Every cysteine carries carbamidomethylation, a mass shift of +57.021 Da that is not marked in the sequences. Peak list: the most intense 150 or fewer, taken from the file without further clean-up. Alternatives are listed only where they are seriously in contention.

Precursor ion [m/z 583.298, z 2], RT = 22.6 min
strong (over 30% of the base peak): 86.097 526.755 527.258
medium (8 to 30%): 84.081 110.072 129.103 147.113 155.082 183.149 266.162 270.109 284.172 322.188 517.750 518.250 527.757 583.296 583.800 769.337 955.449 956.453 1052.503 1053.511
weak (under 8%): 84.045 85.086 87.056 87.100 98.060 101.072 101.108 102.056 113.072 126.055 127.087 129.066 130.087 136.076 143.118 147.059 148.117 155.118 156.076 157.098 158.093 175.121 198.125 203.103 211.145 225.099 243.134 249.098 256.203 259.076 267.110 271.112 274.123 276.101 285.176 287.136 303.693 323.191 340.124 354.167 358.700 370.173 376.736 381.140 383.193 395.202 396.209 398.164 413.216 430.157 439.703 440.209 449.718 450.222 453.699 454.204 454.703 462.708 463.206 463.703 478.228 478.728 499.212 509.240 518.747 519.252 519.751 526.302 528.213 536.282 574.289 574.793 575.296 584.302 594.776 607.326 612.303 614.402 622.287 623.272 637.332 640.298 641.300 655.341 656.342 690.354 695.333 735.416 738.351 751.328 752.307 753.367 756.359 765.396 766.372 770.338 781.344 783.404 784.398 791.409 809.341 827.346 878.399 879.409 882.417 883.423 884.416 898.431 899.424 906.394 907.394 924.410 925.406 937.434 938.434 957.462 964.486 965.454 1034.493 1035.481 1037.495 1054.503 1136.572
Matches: {"IPGDQEIEHK": "firm"}
Modifications: none | Elemental formula: C50H80N14O18 | Share of listed intensity explained: 78% | Bonds covered: 9 of 9 | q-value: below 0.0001 | Stretches of unproven order: none
Peak annotations:
| m/z | ion |
|---|---|
| 84.045 | E-H2O immonium |
| 84.081 | K-NH3 immonium |
| 85.086 | K-NH3 immonium 13C |
| 86.097 | L/I immonium |
| 87.100 | L/I immonium 13C |
| 101.072 | Q immonium |
| 101.108 | K immonium |
| 102.056 | E immonium |
| 110.072 | H immonium |
| 127.087 | int PG-CO |
| 129.103 | y1-H2O+ |
| 130.087 | y1-NH3+ |
| 147.113 | y1+ |
| 148.117 | y1+ 13C |
| 155.082 | int PG |
| 183.149 | a2+ |
| 211.145 | b2+ |
| 243.134 | int EI |
| 249.098 | int EH-H2O |
| 266.162 | y2-H2O+ |
| 267.110 | int EH |
| 270.109 | int PGD |
| 271.112 | int PGD 13C |
| 284.172 | y2+ |
| 285.176 | y2+ 13C |
| 383.193 | b4+ |
| 395.202 | y3-H2O+ |
| 396.209 | y3-H2O+ 13C |
| 413.216 | y3+ |
| 430.157 | int GDQE |
| 449.718 | y7++ |
| 450.222 | y7++ 13C |
| 478.228 | y8++ |
| 478.728 | y8++ 13C |
| 509.240 | int EIEH |
| 517.750 | y9-H2O++ |
| 518.250 | y9-H2O++ 13C |
| 518.747 | y9-H2O++ 13C2 |
| 519.252 | y9-H2O++ 13C3 |
| 526.302 | y4+ |
| 526.755 | y9++ |
| 527.258 | y9++ 13C |
| 527.757 | y9++ 13C2 |
| 574.289 | precursor-H2O++ |
| 574.793 | precursor-H2O++ 13C |
| 575.296 | precursor-H2O++ 13C2 |
| 583.296 | precursor++ |
| 583.800 | precursor++ 13C |
| 584.302 | precursor++ 13C2 |
| 612.303 | a6+ |
| 622.287 | b6-H2O+ |
| 623.272 | b6-NH3+ |
| 637.332 | y5-H2O+ |
| 640.298 | b6+ |
| 641.300 | b6+ 13C |
| 655.341 | y5+ |
| 656.342 | y5+ 13C |
| 765.396 | y6-H2O+ |
| 766.372 | y6-NH3+ |
| 783.404 | y6+ |
| 882.417 | b8+ |
| 883.423 | b8+ 13C |
| 898.431 | y7+ |
| 937.434 | y8-H2O+ |
| 938.434 | y8-H2O+ 13C |
| 955.449 | y8+ |
| 956.453 | y8+ 13C |
| 957.462 | y8+ 13C2 |
| 1034.493 | y9-H2O+ |
| 1035.481 | y9-NH3+ |
| 1052.503 | y9+ |
| 1053.511 | y9+ 13C |

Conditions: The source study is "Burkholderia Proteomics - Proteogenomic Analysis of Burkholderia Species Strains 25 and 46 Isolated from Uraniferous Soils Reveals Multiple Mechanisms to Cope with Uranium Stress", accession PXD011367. The sample was prepared from Burkholderia sp. H5.7(2011). Sample details: strain: SRS-46; genome: SAMN08567954; material: cells; treatment: untreated (no uranium); dose: 0 µM uranium; time: 1 day; medium: 4 M medium with 0.04% yeast extract. Digest: trypsin. The peptides were measured on Q Exactive.